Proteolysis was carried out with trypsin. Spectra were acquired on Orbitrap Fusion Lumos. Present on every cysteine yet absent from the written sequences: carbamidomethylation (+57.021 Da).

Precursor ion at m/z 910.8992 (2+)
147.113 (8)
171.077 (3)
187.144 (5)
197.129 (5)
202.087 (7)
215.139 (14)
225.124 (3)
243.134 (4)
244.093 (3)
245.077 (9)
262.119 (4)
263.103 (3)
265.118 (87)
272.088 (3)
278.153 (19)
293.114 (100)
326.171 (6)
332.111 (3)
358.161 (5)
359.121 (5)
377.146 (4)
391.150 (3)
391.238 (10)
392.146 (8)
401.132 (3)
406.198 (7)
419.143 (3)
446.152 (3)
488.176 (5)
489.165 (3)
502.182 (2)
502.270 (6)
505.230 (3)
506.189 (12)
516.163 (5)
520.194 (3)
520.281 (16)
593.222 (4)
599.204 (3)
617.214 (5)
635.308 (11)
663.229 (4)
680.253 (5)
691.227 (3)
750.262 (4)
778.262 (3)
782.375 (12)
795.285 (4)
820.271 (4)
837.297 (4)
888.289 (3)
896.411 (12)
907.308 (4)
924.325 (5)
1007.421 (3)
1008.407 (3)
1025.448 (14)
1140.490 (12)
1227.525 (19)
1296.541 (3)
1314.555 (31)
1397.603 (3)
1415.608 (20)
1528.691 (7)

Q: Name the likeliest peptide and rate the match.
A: YELTSSDENFDEIMK
Posterior probability: 0.99

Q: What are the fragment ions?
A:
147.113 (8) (y1)
171.077 (3) (unassigned)
187.144 (5) (internal LT-CO)
197.129 (5) (internal LT-H2O)
202.087 (7) (unassigned)
215.139 (14) (internal LT)
225.124 (3) (internal EL-H2O)
243.134 (4) (internal EL)
244.093 (3) (internal EN)
245.077 (9) (internal DE)
262.119 (4) (internal NF)
263.103 (3) (internal FD)
265.118 (87) (a2)
272.088 (3) (unassigned)
278.153 (19) (y2)
293.114 (100) (b2)
326.171 (6) (unassigned)
332.111 (3) (internal SDE)
358.161 (5) (internal DEI)
359.121 (5) (internal DEN)
377.146 (4) (internal NFD)
391.150 (3) (unassigned)
391.238 (10) (y3)
392.146 (8) (internal FDE)
401.132 (3) (unassigned)
406.198 (7) (b3)
419.143 (3) (internal SSDE)
446.152 (3) (internal SDEN)
488.176 (5) (unassigned)
489.165 (3) (unassigned)
502.182 (2) (unassigned)
502.270 (6) (y4-H2O)
505.230 (3) (internal FDEI)
506.189 (12) (internal DENF)
516.163 (5) (unassigned)
520.194 (3) (unassigned)
520.281 (16) (y4)
593.222 (4) (unassigned)
599.204 (3) (unassigned)
617.214 (5) (unassigned)
635.308 (11) (y5)
663.229 (4) (unassigned)
680.253 (5) (unassigned)
691.227 (3) (unassigned)
750.262 (4) (unassigned)
778.262 (3) (unassigned)
782.375 (12) (y6)
795.285 (4) (unassigned)
820.271 (4) (unassigned)
837.297 (4) (unassigned)
888.289 (3) (unassigned)
896.411 (12) (unassigned)
907.308 (4) (unassigned)
924.325 (5) (unassigned)
1007.421 (3) (unassigned)
1008.407 (3) (unassigned)
1025.448 (14) (unassigned)
1140.490 (12) (y9)
1227.525 (19) (y10)
1296.541 (3) (y11-H2O)
1314.555 (31) (y11)
1397.603 (3) (y12-H2O)
1415.608 (20) (y12)
1528.691 (7) (y13)